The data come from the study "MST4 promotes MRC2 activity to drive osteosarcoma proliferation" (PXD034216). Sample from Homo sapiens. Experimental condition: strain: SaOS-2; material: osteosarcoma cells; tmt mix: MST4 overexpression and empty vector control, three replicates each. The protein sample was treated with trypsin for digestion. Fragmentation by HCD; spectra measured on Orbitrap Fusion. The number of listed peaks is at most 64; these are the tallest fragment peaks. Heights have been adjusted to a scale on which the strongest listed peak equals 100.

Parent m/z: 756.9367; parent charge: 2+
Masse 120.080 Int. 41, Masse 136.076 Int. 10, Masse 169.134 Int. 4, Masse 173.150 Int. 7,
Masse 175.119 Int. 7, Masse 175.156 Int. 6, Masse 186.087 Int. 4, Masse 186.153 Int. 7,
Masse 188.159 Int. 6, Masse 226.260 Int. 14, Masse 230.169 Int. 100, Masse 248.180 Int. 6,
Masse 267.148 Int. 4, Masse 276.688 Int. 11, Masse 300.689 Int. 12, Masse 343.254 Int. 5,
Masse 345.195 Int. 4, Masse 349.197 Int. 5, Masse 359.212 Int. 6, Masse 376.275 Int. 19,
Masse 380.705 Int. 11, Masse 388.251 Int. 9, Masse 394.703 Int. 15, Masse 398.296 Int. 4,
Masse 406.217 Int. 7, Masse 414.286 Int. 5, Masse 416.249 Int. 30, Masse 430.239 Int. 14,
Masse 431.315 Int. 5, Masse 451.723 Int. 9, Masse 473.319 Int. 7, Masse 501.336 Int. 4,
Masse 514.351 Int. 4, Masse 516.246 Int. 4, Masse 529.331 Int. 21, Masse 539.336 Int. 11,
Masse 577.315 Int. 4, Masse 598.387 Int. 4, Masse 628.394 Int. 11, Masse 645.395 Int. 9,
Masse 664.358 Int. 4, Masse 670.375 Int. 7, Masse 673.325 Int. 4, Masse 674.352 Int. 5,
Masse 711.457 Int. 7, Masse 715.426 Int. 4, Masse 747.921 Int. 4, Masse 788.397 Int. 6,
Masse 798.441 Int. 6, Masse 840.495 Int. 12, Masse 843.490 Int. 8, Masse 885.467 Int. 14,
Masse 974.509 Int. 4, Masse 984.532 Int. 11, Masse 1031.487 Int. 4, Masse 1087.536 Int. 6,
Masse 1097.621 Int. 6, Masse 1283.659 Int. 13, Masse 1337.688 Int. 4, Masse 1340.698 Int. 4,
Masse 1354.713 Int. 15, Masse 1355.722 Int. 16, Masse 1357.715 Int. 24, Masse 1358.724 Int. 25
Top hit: [TMT6plex]-WIVSQMYK[TMT6plex] 99%
Mods: a TMT 6/10/11-plex tag on the N-terminus and a TMT 6/10/11-plex tag on K8; Mass error: +0.8 ppm; Taxon: Homo sapiens; Neutral mass: 1511.859 Da; Order taken from the database: none
Assignments:
ion	m/z
Y immonium	136.08
intact tag	230.17
y1+	376.28
a1+	388.25
b1+	416.25
a2+	501.34
b2+	529.33
y2+	539.34
b3+	628.39
y3+	670.38
b4+	715.43
parent-H2O++	747.92
y4+	798.44
b5+	843.49
y5+	885.47
y6+	984.53
y7+	1097.62